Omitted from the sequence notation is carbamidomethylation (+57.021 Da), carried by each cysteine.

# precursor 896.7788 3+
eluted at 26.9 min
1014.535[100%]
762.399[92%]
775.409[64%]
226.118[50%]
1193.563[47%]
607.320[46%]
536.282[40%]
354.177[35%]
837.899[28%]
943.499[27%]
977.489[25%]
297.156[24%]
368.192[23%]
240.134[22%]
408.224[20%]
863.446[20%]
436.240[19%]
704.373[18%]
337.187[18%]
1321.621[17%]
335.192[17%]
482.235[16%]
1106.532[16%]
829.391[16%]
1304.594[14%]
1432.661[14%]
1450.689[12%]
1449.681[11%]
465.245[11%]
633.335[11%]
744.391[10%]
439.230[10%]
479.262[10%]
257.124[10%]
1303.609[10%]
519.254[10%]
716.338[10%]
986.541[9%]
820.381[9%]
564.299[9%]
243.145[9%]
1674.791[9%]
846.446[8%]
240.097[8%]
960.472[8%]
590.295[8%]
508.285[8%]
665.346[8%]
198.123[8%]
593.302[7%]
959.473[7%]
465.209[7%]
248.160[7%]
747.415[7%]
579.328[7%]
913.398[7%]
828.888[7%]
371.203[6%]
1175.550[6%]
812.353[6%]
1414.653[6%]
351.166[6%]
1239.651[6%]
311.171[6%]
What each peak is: 198.123 = int(PQ-CO), 226.118 = int(PQ), 240.134 = b(3), 248.160 = y(2), 257.124 = int(QQ), 297.156 = int(PAQ), 311.171 = int(APAA), 335.192 = y(3), 337.187 = b(4), 354.177 = int(PQQ), 368.192 = int(APAQ), 408.224 = b(5), 436.240 = y(4), 465.245 = int(PAPAQ), 482.235 = int(PQQQ), 508.285 = a(6), 519.254 = b(6)-NH3, 536.282 = b(6), 564.299 = y(5), 579.328 = a(7), 590.295 = b(7)-NH3, 593.302 = int(PAAPQQ), 607.320 = b(7), 665.346 = y(6), 704.373 = b(8), 716.338 = y(13)-H2O++, 744.391 = y(7)-H2O, 747.415 = a(9), 762.399 = y(7), 775.409 = b(9), 828.888 = y(15)-H2O++, 829.391 = y(15)-NH3++, 837.899 = y(15)++, 863.446 = y(8), 943.499 = b(11), 959.473 = y(9)-H2O, 960.472 = y(9)-NH3, 977.489 = y(9), 986.541 = a(12), 1014.535 = b(12), 1106.532 = y(10), 1175.550 = y(11)-H2O, 1193.563 = y(11), 1239.651 = b(14), 1303.609 = y(12)-H2O, 1304.594 = y(12)-NH3, 1321.621 = y(12), 1432.661 = y(13)-NH3, 1449.681 = y(13), 1450.689 = y(13) iso1, 1674.791 = y(15)
Sequence: APAPAQAPAPAAPQQQSENTPTQTSTK
Certainty: almost certain, 99%
Alternative assignments: nothing close
Formula: C113H182N34O42; Matched intensity: 91%; Cleavages seen: 21 of 26; Source protein: Uncharacterized protein (CTHT_0025970, G0S697); Position in protein: 344-370; Taxon: Chaetomium thermophilum

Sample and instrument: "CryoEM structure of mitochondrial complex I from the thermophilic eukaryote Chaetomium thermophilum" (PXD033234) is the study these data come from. Organism(s): Thermochaetoides thermophila. The sample: material: purified mitochondrial complex I. For digestion, trypsin was used. Run on Orbitrap Fusion Lumos, fragmented with HCD.